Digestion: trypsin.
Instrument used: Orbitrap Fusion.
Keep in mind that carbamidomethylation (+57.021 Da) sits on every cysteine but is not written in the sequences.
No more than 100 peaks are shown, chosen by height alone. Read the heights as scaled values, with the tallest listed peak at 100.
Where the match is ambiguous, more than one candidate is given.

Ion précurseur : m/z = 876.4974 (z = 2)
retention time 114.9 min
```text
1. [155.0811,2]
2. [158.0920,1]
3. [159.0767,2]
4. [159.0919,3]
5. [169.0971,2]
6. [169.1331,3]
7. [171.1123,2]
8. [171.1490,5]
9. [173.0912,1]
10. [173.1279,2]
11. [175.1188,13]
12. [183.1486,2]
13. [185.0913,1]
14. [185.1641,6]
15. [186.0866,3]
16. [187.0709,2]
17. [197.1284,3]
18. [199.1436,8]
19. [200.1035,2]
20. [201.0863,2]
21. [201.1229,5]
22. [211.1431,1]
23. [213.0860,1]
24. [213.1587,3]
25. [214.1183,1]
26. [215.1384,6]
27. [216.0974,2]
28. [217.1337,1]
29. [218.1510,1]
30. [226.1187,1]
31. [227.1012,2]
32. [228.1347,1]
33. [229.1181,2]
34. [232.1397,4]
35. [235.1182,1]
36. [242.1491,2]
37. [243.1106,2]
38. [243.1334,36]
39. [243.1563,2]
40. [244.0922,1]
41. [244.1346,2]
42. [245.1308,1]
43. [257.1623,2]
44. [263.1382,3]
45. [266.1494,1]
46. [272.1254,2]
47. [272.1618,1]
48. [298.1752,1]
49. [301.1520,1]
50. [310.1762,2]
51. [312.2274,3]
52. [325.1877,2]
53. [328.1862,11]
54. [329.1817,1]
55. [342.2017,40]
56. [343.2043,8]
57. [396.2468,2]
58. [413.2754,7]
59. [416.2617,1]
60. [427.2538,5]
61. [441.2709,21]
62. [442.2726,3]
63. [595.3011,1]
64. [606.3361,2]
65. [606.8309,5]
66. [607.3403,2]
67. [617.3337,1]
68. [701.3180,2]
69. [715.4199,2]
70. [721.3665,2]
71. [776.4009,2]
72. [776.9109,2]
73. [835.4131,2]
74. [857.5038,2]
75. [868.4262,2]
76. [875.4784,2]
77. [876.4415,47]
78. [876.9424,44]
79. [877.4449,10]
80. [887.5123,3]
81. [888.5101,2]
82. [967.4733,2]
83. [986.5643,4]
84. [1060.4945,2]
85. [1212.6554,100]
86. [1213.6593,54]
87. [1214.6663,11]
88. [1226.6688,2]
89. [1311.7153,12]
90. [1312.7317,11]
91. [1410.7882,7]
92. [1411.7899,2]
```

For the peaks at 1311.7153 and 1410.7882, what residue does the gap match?
Observed 99.0729, residue mass 99.0684, matched to valine (V).

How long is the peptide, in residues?
Residue count: 16.

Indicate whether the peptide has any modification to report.
No, none to report.

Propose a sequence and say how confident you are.
IEVVVPEEQLSLAIGR
Confidence: 0.99

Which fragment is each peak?
mz,ion
175.1188,y1
232.1397,y2
416.2617,y4
986.5643,y9
1212.6554,y11
606.8309,y11²⁺
1311.7153,y12
1410.7882,y13
243.1334,b2
342.2017,b3
441.2709,b4
158.0920,y1-NH3
215.1384,a2
413.2754,a4
169.1331,VP-CO internal
171.1123,IG internal
171.1490,VV-CO internal
173.1279,LS-CO internal
197.1284,VP internal
199.1436,VV internal
201.1229,LS internal
227.1012,PE internal
229.1181,EV internal
242.1491,QL internal
272.1618,SLA internal
310.1762,EVV-H2O internal
328.1862,EVV internal
329.1817,QLS internal
427.2538,EVVV internal
244.1346,b2+i
343.2043,b3+i
442.2726,b4+i
1213.6593,y11+i
1214.6663,y11+2i
1411.7899,y13+i